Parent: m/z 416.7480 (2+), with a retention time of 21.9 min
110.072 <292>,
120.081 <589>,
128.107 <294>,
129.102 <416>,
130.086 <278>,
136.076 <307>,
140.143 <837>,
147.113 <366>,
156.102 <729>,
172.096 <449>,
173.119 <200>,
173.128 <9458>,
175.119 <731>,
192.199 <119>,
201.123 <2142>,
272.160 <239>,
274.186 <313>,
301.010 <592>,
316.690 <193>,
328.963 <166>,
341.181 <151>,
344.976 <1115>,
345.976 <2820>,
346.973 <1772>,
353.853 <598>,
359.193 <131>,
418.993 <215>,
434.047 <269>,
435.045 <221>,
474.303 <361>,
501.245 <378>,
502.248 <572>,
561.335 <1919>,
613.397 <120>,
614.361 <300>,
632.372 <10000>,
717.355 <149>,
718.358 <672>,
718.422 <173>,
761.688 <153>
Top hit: SLASVK(lac)R (85%) or another sequence or form (15%)
Formula: C35H65N11O12
Intensity explained: 63%
Bond coverage: 4 of 6
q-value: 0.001
Protein: Mite allergen Der p 7 (KUF71_022871, A0AAE1H2J9)
Position in protein: 100-106
Identified fragments:
  175.12 y1
  474.30 y3
  561.34 y4
  632.37 y5
  316.69 y5^2+
  201.12 b2
  272.16 b3
  359.19 b4
  614.36 y5-18
  341.18 b4-18
  173.13 a2

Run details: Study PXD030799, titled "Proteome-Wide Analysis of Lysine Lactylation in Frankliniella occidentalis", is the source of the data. The material is from Frankliniella sp. BIOUG14947-G11. Proteins were subjected to digestion with trypsin. Data were collected with HCD fragmentation on Q Exactive HF.